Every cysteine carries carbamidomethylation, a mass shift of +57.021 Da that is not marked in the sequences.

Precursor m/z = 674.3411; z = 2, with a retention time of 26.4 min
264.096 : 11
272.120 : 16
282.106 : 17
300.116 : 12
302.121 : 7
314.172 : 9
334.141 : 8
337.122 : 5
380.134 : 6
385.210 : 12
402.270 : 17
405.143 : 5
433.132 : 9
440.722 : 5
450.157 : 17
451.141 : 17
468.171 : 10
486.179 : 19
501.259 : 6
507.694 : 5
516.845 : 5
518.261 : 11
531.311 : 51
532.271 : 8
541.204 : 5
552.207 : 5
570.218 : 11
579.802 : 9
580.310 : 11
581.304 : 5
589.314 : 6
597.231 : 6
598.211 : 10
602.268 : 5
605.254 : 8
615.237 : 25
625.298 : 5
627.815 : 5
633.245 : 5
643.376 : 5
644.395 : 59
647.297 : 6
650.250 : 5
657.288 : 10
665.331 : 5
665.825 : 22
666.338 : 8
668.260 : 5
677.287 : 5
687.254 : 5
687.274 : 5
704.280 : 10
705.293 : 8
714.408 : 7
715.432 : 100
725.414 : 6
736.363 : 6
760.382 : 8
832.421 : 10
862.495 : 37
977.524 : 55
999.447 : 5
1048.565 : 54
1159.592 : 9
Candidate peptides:
- (+42.01)-EQADFAIEALAK (fair)
- (+42.01)-EQADFALEALAK (speculative)
Annotated peaks, taking the likeliest candidate: y7 = 715.432 | y6 = 644.395 | y9 = 977.524 | y10 = 1048.565 | y5 = 531.311 | y8 = 862.495 | b5-18 = 615.237 | precursor-17^2 = 665.825 | b4 = 486.179 | y4 = 402.270 | b2-18 = 282.106 | a2 = 272.120 | b2 = 300.116 | y11-17^2 = 580.310 | b6 = 704.280 | b4-18 = 468.171 | y11-18^2 = 579.802 | y11-17 = 1159.592 | a5 = 605.254 | b5 = 633.245 | precursor-18^2 = 665.331 | b9-18 = 999.447 | b6-17 = 687.254

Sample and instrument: The specimen is from Homo sapiens. Recorded for this sample: strain: HIEC-6; treatment: anti-Golm1 (GP73) antibody pull-down; extract: immunoprecipitation. Peptides were produced with trypsin as the protease. Mass spectrometer: Bruker Daltonics timsTOF series.